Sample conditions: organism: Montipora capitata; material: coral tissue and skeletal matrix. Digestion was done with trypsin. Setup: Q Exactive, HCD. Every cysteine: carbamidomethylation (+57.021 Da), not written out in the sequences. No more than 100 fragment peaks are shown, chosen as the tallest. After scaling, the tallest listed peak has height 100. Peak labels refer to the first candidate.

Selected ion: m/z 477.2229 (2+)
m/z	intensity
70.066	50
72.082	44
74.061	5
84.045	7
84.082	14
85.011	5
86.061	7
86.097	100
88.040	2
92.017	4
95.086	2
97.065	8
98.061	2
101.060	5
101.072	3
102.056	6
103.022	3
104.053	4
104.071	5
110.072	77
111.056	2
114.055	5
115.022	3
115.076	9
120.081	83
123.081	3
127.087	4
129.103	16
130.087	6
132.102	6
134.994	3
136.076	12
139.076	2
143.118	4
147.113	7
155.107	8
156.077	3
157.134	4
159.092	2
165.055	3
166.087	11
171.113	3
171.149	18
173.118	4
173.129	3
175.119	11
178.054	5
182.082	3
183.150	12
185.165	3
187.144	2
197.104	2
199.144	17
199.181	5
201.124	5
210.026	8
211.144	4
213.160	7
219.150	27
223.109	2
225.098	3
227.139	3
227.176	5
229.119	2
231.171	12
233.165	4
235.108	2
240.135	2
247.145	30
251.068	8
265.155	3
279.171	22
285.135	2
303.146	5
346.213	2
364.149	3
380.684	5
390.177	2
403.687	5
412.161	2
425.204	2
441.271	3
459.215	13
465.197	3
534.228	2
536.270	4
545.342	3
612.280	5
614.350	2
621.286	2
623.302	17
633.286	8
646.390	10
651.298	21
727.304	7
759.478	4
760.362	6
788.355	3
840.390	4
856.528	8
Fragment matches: no assignments
Proposed sequence: not identified
Observed mass: 952.431 Da